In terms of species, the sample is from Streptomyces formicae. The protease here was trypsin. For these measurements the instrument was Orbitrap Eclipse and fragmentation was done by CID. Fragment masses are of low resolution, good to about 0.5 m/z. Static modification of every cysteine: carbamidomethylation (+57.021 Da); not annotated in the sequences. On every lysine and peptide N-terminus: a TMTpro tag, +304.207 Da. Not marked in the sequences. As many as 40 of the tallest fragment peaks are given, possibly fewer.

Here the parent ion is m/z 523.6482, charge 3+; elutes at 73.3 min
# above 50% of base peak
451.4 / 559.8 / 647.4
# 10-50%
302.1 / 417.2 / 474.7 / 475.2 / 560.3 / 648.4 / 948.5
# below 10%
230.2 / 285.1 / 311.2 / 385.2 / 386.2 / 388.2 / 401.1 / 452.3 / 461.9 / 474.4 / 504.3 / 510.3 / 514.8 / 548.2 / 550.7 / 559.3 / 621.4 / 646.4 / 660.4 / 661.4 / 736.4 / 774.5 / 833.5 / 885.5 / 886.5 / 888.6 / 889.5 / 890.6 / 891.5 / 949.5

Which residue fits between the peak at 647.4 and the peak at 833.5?
The gap is 186.1, which matches tryptophan (W), residue mass 186.1.

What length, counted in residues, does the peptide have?
Residue count: 9.

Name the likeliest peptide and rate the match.
  TAAVWDVAK: firm, 99%

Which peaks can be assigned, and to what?
311.2 y3(2+); 417.2 b5(2+); 451.4 y1; 452.3 y1 M+1; 461.9 y5(2+); 474.7 b6(2+); 504.3 y2-H2O; 548.2 b3; 559.8 b8(2+); 621.4 y3; 647.4 b4; 648.4 b4 M+1; 736.4 y4; 833.5 b5; 948.5 b6; 949.5 b6 M+1

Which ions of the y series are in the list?
y1, y3, y4 and y5.